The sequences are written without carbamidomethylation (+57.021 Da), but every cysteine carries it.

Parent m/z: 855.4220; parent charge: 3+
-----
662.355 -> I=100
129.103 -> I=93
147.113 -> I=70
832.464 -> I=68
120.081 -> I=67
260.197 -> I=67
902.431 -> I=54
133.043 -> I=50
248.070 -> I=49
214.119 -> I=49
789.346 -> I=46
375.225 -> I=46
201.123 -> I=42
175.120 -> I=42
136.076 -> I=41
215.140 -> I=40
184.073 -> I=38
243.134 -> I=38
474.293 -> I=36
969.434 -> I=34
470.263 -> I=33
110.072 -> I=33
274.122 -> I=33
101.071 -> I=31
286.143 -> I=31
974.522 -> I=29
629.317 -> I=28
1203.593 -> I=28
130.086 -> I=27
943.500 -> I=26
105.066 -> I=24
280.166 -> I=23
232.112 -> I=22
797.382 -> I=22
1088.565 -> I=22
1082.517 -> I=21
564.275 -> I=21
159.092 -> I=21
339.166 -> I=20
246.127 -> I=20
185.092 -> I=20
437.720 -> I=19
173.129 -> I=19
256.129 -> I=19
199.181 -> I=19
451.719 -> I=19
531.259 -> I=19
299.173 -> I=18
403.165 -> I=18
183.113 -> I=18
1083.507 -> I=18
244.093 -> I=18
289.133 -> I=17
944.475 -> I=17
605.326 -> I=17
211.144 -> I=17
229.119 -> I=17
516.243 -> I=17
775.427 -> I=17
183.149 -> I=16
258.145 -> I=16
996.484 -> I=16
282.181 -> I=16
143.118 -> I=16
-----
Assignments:
- y1 +K, 147.113
- y2 +L, 260.197
- y3 +D, 375.225
- y4 +V, 474.293
- y6 +GM, 662.355
- y8 +GI, 832.464
- b2 +IC, 274.122
- b4 +KE, 531.259
- b6 +EE, 789.346
- b7 +I, 902.431
- b7++, 451.719
- y1-H2O, 129.103
- y1-NH3, 130.086
- y9-NH3, 943.500
- a2, 246.127
- DGA internal, 244.093
- QGI internal, 299.173
- GMVD internal, 403.165
- Q immonium, 101.071
- C(cam) immonium, 133.043
Candidate peptides:
1. ICKEEEIISCVDGAQGIGMVDLK (confident)
Modifications: only the fixed ones; Chemical formula: C107H182N28O38S3; Explained intensity: 43%; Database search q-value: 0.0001; Protein match: Hercynylcysteine sulfoxide lyase (egt-2, A7UX13); Position in protein: 210-232; Species: Neurospora crassa; Neutral mass: 2563.244 Da

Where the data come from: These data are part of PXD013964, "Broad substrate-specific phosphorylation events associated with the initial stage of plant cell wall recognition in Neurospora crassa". In terms of species, the sample is from Neurospora crassa. Conditions of this sample: strain: FGSC 2489; genotype: wild type; medium: Vogel's salts, pre-grown on 2% sucrose; treatment: D-galacturonic acid + L-rhamnose; dose: 1 mM each; time: 2 minute. Proteolytic enzyme: trypsin. Instrument | Q Exactive.